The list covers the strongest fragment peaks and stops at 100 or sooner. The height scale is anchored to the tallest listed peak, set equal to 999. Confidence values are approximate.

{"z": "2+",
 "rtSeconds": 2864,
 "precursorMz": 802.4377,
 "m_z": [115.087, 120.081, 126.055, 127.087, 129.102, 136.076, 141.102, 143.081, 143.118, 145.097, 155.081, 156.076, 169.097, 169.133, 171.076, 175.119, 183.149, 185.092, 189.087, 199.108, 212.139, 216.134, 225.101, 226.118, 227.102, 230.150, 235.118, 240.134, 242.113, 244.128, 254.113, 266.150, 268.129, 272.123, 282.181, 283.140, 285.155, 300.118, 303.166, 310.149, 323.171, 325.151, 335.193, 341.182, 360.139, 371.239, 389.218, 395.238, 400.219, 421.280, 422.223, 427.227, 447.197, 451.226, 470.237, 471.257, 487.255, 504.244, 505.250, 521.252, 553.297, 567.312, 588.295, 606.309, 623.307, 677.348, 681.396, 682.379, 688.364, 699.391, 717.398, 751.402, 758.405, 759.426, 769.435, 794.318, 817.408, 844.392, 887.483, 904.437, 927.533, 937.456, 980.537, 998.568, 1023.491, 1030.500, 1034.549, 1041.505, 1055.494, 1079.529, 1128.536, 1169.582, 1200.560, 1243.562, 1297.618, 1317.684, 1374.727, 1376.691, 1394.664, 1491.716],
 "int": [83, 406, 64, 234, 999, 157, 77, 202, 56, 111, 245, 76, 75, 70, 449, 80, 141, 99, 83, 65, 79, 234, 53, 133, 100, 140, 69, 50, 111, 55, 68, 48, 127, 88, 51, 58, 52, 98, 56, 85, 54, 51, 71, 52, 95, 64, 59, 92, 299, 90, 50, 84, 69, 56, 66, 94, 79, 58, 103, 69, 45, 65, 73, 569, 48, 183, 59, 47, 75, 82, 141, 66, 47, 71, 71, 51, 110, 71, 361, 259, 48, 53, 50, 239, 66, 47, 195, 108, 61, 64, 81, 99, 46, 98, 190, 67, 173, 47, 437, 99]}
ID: TKGPSVFPLAPSSKST
Certainty: almost certain, 98%
Other candidates: none found
Modified residues: none | Theoretical neutral mass: 1602.8617 Da | Cleavages seen: 9 of 15 | Neutral mass: 1602.861 Da | Order taken from the database: T1-K2, G3-S5, P8-L9, P11-S12, S15-T16
Assigned peaks:
606.309,y6
120.081,Imm-F
887.483,y9
400.219,int PSSK
998.568,b10
1034.549,y10
677.348,y7
1374.727,y14
717.398,b7
230.150,b2
242.113,int GPS
471.257,b5
272.123,int PSS
189.087,y2-H2O
699.391,b14(2+)
487.255,int PSSKS
212.139,b2-H2O
588.295,y6-H2O
335.193,y3
254.113,int PSS-H2O
567.312,y11(2+)
303.166,int SSK
285.155,int SSK-H2O
341.182,int GPSV
282.181,int PLA
422.223,y4
927.533,b9
553.297,b6-NH3

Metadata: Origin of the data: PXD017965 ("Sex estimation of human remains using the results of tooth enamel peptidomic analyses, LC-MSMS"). The biological source of the sample is Homo sapiens. Recorded for this sample: material: tooth enamel (archaeological remains). The experiment did not involve protease digestion of the sample. Mass spectrometer: Q Exactive.